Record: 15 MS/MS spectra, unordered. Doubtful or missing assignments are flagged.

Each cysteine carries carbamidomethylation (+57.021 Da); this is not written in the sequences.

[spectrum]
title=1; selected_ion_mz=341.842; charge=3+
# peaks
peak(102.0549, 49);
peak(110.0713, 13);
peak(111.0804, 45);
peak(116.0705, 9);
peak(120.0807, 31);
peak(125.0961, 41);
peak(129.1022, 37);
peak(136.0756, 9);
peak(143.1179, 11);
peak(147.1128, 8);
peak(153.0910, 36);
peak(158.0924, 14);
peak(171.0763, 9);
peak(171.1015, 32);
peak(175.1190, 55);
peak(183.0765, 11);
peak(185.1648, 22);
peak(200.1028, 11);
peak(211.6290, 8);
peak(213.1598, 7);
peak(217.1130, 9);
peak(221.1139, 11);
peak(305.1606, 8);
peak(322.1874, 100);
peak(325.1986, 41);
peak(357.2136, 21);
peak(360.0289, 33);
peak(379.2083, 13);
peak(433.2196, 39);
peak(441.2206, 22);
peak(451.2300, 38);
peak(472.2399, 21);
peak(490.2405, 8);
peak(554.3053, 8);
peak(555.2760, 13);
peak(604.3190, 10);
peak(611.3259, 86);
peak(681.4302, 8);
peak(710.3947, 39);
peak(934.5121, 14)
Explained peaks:
102.0549: imm. E
120.0807: imm. F
158.0924: y1-NH3
175.1190: y1
217.1130: y3-H2O(2+)
305.1606: y2-NH3
322.1874: y2
357.2136: b3
433.2196: y3-H2O
451.2300: y3
472.2399: b4
555.2760: b5-H2O
Proposed sequence: KLDDTEFR (0.95)
Bonds covered: 5 of 7 | Order not shown by the fragments: K1-D3

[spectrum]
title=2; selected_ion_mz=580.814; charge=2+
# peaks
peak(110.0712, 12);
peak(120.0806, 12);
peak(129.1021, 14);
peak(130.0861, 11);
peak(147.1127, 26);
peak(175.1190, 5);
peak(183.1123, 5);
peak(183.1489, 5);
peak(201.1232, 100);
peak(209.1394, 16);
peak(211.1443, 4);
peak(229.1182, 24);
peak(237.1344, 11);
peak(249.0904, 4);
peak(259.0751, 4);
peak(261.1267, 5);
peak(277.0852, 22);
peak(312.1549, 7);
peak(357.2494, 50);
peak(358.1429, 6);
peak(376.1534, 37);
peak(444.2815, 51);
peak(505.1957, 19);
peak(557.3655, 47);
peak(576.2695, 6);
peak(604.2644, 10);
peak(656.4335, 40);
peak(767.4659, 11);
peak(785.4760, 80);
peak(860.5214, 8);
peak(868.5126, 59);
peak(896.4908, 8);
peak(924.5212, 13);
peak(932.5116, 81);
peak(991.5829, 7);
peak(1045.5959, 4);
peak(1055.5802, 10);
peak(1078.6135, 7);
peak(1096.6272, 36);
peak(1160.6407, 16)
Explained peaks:
129.1021: y1-H2O
130.0861: y1-NH3
147.1127: y1
183.1489: internal PI-CO
201.1232: a2
211.1443: internal PI
229.1182: b2
249.0904: internal M[+15.9949]E-CO
259.0751: internal M[+15.9949]E-H2O
261.1267: internal LM[+15.9949]
277.0852: internal M[+15.9949]E
312.1549: b3-CH4SO
357.2494: y3
358.1429: b3-H2O
376.1534: b3
444.2815: y4
505.1957: b4
557.3655: y5
576.2695: a5
604.2644: b5
656.4335: y6
767.4659: y7-H2O
785.4760: y7
868.5126: y8-CH4SO
932.5116: y8
1045.5959: y9
Proposed sequence: DLM[+15.9949]EVLSPIK (0.99)
Bonds covered: 8 of 9 | Order not shown by the fragments: P8-I9

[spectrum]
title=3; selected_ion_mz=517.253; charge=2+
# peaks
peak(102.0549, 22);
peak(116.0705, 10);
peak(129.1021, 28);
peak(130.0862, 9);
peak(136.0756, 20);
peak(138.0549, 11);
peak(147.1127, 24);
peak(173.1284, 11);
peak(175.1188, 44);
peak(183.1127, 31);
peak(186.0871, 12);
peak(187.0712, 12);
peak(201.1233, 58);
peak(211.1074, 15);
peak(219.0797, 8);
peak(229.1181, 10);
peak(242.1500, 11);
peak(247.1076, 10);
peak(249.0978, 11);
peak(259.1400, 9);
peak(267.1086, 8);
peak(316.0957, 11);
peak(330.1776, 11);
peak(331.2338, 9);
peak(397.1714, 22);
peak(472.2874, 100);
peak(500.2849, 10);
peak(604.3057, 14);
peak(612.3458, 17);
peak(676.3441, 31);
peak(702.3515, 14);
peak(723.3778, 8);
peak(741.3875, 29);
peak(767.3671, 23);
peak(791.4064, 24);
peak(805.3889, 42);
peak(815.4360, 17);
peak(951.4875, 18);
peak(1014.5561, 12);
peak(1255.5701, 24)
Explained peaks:
102.0549: a1
175.1188: y1
187.0712: internal EG
201.1233: a2
211.1074: b2-H2O
229.1181: b2
397.1714: b4-H2O
472.2874: y4
612.3458: y6-CH4SO
676.3441: y6
741.3875: y7-CH4SO
805.3889: y7
Proposed sequence: EVEGM[+15.9949]PSIR (0.99)
Bonds covered: 4 of 8 | Order not shown by the fragments: E1-V2, G4-M5, P6-I8

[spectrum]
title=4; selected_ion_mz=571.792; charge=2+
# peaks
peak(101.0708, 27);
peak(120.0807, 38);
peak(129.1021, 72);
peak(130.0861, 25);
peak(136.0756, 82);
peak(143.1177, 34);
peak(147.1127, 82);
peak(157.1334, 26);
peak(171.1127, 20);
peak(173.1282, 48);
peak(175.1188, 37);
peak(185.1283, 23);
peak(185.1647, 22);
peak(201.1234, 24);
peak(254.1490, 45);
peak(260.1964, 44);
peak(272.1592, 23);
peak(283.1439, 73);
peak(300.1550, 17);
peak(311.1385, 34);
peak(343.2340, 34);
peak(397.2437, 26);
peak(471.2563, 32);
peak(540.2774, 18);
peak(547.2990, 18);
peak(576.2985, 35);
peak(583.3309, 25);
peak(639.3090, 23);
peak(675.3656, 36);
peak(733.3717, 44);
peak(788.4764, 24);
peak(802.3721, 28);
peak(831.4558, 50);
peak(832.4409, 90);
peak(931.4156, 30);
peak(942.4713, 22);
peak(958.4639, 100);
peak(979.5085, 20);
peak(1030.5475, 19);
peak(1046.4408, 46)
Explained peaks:
120.0807: imm. F
129.1021: y1-H2O
130.0861: y1-NH3
136.0756: imm. Y
147.1127: y1
283.1439: a2
311.1385: b2
733.3717: y6
832.4409: y7
979.5085: y8
Proposed sequence: YFVDEVKDK (0.99)
Bonds covered: 4 of 8 | Order not shown by the fragments: D4-D8

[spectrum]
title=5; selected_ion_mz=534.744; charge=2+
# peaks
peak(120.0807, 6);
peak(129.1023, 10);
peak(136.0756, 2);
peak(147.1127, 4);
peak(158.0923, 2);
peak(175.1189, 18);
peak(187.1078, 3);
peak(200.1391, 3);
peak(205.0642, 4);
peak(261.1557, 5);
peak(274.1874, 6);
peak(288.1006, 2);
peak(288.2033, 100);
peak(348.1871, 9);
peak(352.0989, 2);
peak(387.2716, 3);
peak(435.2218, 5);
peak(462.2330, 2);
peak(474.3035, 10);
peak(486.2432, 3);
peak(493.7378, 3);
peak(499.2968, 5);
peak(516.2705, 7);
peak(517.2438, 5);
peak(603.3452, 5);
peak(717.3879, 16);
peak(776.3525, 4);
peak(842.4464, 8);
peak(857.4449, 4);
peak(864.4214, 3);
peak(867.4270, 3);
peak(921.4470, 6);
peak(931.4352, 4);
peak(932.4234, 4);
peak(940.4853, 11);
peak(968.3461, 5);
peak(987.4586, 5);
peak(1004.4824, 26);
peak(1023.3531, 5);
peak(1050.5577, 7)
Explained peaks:
158.0923: y1-NH3
175.1189: y1
205.0642: b2
274.1874: y2
288.1006: b3-CH4SO
352.0989: b3
387.2716: y3
474.3035: y4
603.3452: y5
717.3879: y6
857.4449: y8-CH4SO
864.4214: y7
921.4470: y8
Proposed sequence: M[+15.9949]GM[+15.9949]NESIVR (0.99)
Bonds covered: 8 of 8 | Order not shown by the fragments: none

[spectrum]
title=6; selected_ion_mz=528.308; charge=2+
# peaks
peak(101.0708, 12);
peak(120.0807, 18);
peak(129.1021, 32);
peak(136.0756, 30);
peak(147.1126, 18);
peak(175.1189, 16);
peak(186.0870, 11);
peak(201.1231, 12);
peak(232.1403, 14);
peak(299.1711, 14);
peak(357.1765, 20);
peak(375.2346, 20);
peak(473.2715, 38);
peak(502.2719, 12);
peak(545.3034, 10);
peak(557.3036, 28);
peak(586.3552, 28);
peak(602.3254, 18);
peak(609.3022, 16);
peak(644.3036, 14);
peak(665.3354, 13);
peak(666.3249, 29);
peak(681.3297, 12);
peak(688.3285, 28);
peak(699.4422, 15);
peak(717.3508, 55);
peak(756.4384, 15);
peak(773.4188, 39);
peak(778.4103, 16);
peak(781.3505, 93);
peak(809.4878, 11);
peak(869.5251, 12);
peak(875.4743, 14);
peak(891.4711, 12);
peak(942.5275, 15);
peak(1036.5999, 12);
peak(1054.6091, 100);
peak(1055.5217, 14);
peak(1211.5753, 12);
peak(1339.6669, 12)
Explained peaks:
101.0708: imm. Q
129.1021: y1-H2O
147.1126: y1
201.1231: a2
357.1765: b3
473.2715: y5
586.3552: y6
699.4422: y7
809.4878: y8-H2O
942.5275: y9
Proposed sequence: LDQLIGPTAK (0.99)
Bonds covered: 5 of 9 | Order not shown by the fragments: D2-Q3, G6-A9

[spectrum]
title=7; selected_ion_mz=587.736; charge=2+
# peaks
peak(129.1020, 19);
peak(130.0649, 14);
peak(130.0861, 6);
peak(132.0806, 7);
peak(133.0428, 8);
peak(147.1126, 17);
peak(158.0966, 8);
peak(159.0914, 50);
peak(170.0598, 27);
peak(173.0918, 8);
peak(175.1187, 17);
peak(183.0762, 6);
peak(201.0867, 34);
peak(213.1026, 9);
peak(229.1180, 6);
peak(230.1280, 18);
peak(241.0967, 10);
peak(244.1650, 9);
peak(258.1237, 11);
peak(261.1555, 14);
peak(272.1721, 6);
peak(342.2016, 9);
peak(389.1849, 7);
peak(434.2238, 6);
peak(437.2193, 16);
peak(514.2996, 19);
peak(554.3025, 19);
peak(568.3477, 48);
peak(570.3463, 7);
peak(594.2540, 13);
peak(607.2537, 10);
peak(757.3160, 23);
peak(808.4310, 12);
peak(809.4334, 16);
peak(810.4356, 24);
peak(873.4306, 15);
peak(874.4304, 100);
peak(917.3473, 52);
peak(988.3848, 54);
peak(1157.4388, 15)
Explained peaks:
129.1020: y1-H2O
130.0861: y1-NH3
133.0428: imm. C(cam)
147.1126: y1
159.0914: imm. W
230.1280: a2
258.1237: b2
434.2238: y4
594.2540: y5
757.3160: y6
917.3473: y7
988.3848: y8
Proposed sequence: WACYCASEK (0.99)
Bonds covered: 6 of 8 | Order not shown by the fragments: A6-E8

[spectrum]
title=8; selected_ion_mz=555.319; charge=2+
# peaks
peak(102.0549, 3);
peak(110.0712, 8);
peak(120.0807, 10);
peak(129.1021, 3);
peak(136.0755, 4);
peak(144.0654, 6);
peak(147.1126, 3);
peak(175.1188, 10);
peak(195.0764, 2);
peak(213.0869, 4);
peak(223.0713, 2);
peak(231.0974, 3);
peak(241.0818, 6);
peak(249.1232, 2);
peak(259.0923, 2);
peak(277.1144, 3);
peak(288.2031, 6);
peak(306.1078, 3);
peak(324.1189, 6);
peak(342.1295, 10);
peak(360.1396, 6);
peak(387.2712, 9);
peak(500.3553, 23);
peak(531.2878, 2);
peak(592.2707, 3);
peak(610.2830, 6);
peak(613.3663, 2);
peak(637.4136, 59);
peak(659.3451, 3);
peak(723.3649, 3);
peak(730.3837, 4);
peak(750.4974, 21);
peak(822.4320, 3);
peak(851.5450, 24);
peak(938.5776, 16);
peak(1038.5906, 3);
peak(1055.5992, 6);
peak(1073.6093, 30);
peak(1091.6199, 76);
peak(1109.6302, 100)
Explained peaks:
175.1188: y1
288.2031: y2
613.3663: y5
822.4320: b9
1038.5906: y10
1109.6302: parent
Proposed sequence: APASGLPIDLR (0.70)

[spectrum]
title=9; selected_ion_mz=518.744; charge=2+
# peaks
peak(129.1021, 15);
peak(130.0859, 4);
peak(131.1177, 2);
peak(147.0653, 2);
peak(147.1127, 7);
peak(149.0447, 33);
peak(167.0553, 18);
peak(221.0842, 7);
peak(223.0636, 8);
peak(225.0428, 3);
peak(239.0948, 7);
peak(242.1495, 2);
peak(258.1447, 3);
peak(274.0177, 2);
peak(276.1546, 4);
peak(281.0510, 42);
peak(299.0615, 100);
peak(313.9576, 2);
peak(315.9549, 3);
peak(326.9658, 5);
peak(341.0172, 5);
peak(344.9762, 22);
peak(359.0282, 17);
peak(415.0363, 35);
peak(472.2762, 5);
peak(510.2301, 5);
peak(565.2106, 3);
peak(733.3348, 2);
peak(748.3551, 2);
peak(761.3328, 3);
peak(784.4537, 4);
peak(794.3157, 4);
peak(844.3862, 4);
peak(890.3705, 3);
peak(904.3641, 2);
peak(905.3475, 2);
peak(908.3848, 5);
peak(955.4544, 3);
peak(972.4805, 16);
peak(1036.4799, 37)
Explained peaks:
129.1021: y1-H2O
130.0859: y1-NH3
147.1127: y1
258.1447: y2-H2O
276.1546: y2
472.2762: y4
510.2301: parent-NH3(2+)
565.2106: b4
733.3348: a6
748.3551: y6
761.3328: b6
844.3862: y7-CH4SO
890.3705: b7
908.3848: y7
1036.4799: parent
Proposed sequence: KCM[+15.9949]EPVEK (0.90)
Bonds covered: 5 of 7 | Order not shown by the fragments: M3-E4, P5-V6

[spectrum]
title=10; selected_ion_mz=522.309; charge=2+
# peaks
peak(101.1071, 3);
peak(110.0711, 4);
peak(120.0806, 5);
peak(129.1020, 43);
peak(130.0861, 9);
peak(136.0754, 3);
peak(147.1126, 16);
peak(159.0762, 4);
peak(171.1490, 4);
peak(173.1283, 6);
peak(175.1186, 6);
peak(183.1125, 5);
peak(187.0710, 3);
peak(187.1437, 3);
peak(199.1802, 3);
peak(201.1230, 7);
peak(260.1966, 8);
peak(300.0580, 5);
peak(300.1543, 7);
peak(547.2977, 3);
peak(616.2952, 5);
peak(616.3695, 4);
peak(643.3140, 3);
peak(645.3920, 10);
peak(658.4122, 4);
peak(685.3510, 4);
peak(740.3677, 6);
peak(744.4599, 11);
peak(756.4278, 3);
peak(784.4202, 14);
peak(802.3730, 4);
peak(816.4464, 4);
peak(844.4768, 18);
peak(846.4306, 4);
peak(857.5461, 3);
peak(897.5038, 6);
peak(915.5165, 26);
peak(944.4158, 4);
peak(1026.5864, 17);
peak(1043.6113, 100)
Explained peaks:
101.1071: a1
129.1020: y1-H2O
130.0861: y1-NH3
147.1126: y1
183.1125: b2-NH3
260.1966: y2
300.1543: internal GEL
658.4122: y6
685.3510: b7
756.4278: a8
784.4202: b8
844.4768: y8
897.5038: b9
915.5165: y9
1043.6113: parent
Proposed sequence: KAGELEGVIK (0.99)
Bonds covered: 6 of 9 | Order not shown by the fragments: G3-E4, L5-G7

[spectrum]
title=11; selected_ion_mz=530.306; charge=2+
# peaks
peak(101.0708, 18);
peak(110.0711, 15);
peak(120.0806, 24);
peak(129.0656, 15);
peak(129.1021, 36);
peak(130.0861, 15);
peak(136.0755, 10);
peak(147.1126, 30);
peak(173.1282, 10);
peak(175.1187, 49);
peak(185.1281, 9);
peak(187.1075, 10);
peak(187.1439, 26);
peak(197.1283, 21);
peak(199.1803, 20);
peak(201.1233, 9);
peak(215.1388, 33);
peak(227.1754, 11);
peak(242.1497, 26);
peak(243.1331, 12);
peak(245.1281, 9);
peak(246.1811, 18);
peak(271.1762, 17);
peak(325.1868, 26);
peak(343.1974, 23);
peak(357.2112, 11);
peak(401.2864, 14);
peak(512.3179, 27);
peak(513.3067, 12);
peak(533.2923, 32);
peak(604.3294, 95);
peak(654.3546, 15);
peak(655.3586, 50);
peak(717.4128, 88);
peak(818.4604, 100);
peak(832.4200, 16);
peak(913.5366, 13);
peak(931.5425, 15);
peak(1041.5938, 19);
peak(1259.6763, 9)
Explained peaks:
101.0708: a2
129.0656: b2
129.1021: y1-H2O
130.0861: y1-NH3
147.1126: y1
185.1281: internal AL
187.1439: internal LT-CO
197.1283: internal LT-H2O
215.1388: internal LT
242.1497: b3
246.1811: y2
325.1868: b4-H2O
343.1974: b4
357.2112: y3-H2O
533.2923: y5
604.3294: y6
717.4128: y7
818.4604: y8
913.5366: y9-H2O
931.5425: y9
Proposed sequence: GALTLASAEVK (0.99)
Bonds covered: 7 of 10 | Order not shown by the fragments: G1-A2, S7-E9

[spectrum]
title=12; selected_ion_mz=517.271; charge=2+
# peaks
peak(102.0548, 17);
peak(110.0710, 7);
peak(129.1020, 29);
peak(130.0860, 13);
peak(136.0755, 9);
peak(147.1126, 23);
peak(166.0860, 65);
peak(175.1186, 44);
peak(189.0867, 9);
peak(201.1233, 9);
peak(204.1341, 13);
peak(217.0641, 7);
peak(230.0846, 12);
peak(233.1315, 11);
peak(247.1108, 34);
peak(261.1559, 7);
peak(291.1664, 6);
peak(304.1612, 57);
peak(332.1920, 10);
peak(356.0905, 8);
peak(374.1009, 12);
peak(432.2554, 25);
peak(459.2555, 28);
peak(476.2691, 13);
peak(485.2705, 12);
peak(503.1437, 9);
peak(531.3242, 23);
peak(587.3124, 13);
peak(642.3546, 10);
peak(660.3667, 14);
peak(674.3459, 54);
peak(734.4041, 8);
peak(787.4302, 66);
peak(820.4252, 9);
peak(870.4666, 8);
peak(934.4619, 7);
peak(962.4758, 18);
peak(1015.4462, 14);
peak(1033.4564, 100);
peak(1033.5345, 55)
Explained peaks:
129.1020: y1-H2O
130.0860: y1-NH3
147.1126: y1
204.1341: y2
247.1108: b2
291.1664: y3
459.2555: y5
485.2705: parent-CH4SO(2+)
587.3124: y7
674.3459: y8
787.4302: y9
870.4666: y10-CH4SO
934.4619: y10
1033.5345: parent
Proposed sequence: VM[+15.9949]ISGAPASGK (0.99)
Bonds covered: 8 of 10 | Order not shown by the fragments: G5-A6, P7-A8

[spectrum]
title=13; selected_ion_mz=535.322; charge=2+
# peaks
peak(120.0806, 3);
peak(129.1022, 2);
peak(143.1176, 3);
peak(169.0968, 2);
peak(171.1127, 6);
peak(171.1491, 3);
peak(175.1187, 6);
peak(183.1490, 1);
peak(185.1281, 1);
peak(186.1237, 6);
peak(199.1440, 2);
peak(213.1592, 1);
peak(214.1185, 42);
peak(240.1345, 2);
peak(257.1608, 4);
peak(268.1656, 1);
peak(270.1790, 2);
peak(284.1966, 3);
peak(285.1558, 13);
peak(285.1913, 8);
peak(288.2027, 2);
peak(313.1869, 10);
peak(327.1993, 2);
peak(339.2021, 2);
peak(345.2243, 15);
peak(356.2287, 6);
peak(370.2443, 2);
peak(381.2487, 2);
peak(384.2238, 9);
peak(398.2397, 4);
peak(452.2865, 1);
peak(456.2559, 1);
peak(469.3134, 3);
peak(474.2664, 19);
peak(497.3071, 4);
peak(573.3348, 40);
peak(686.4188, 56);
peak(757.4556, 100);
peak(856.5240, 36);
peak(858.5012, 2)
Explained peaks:
143.1176: internal VA-CO
171.1127: internal VA
171.1491: internal VV-CO
175.1187: y1
185.1281: internal AL
186.1237: a3
199.1440: internal VV
213.1592: internal LV
214.1185: b3
270.1790: internal VVA
284.1966: internal VAL
285.1913: a4
288.2027: y2
313.1869: b4
345.2243: y3
356.2287: a5
384.2238: b5
456.2559: y4-H2O
469.3134: a6
474.2664: y4
497.3071: b6
573.3348: y5
686.4188: y6
757.4556: y7
856.5240: y8
Proposed sequence: GGVVALVEGLR (0.99)
Bonds covered: 8 of 10 | Order not shown by the fragments: G1-V3

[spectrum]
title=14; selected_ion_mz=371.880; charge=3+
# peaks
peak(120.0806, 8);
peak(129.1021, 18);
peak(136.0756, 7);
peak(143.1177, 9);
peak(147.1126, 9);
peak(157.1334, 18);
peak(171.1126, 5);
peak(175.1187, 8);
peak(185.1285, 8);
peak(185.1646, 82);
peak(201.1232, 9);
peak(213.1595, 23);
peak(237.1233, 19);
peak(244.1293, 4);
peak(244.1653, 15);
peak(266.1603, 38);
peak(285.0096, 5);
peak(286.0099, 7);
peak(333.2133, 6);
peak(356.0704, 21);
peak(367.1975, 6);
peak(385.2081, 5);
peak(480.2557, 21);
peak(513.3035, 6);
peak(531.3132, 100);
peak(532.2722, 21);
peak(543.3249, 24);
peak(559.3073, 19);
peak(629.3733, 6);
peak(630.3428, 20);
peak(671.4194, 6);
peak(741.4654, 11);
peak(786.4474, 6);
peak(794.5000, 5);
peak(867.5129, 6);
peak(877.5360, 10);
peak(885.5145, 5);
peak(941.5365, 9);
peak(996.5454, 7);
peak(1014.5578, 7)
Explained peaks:
175.1187: y1
201.1232: a2
543.3249: y5
671.4194: y6
786.4474: y7
885.5145: y8
996.5454: y9-H2O
1014.5578: y9
Proposed sequence: VEVDKPLASR (0.90)
Bonds covered: 6 of 9 | Order not shown by the fragments: P6-S9

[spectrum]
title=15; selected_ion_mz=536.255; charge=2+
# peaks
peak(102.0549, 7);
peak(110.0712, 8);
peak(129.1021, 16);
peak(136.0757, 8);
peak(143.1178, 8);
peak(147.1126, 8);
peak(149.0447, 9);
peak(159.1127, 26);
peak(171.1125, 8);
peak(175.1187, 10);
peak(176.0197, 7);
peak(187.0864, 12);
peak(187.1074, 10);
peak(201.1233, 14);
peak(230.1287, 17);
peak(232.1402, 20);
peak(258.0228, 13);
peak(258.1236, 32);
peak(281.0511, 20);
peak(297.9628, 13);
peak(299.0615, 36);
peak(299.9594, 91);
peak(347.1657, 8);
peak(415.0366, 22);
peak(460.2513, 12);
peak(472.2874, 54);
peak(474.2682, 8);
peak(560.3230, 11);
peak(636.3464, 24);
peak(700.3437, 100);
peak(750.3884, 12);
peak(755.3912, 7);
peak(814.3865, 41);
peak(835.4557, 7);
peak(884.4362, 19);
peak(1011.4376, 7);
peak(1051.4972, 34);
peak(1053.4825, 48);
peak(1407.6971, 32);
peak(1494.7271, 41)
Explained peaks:
175.1187: y1
230.1287: a2
258.1236: b2
636.3464: y6-CH4SO
700.3437: y6
750.3884: y7-CH4SO
814.3865: y7
Proposed sequence: AWNPM[+15.9949]SPPR (0.90)
Bonds covered: 3 of 8 | Order not shown by the fragments: A1-W2, P4-P8

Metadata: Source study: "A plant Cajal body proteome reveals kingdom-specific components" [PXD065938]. Organism of origin: Nicotiana benthamiana. Formaldehyde-fixed leaves; FANS then FAPS of CoilinA-GFP particles, ultracentrifugation; or TurboID biotin labelling with streptavidin enrichment. SDS-PAGE in-gel digestion, C18 StageTips; nanoLC-MS/MS on Exploris 480 (top20 HCD) or Q Exactive HF (top7). Proteolysis was carried out with trypsin. Fragment peaks have been charge-reduced to 1+ wherever their charge could be determined.